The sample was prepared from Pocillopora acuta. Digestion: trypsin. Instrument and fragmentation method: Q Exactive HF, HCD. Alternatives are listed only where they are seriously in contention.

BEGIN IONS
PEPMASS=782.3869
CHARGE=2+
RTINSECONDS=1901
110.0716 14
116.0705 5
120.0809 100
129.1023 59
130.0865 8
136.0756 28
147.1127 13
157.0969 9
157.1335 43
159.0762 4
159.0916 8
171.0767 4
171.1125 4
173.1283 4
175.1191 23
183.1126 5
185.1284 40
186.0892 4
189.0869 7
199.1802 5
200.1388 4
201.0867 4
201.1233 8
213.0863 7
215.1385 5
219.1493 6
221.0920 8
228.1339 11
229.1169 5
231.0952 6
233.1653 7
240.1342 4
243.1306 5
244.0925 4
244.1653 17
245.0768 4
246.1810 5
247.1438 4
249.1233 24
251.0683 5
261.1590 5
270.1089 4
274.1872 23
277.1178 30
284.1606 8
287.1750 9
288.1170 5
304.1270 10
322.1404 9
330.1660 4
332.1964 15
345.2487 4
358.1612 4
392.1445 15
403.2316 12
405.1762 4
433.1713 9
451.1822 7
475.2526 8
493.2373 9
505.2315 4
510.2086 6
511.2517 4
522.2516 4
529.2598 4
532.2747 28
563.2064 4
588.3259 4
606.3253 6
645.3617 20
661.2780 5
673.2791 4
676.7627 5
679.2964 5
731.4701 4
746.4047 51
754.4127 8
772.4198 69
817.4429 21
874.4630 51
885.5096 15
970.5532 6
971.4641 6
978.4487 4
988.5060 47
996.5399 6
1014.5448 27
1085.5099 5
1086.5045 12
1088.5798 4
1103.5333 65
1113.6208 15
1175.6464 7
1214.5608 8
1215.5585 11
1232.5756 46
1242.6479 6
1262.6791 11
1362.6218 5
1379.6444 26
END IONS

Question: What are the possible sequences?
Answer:
#1 ALFEDNGATIEEVR | 99%

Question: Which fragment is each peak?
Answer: 120.0809 is immonium F, 157.1335 is a2, 175.1191 is y1, 185.1284 is b2, 201.1233 is int(EV-28), 215.1385 is int(TI), 229.1169 is int(EV), 233.1653 is int(LF-28), 245.0768 is int(ED), 249.1233 is int(FE-28), 261.1590 is int(LF), 274.1872 is y2, 277.1178 is int(FE), 332.1964 is b3, 358.1612 is int(EEV), 392.1445 is int(FED), 403.2316 is y3, 505.2315 is int(LFED), 532.2747 is y4, 645.3617 is y5, 673.2791 is b6-17, 746.4047 is y6, 817.4429 is y7, 874.4630 is y8, 988.5060 is y9, 1086.5045 is y10-17, 1103.5333 is y10, 1214.5608 is y11-18, 1215.5585 is y11-17, 1232.5756 is y11, 1362.6218 is y12-17, 1379.6444 is y12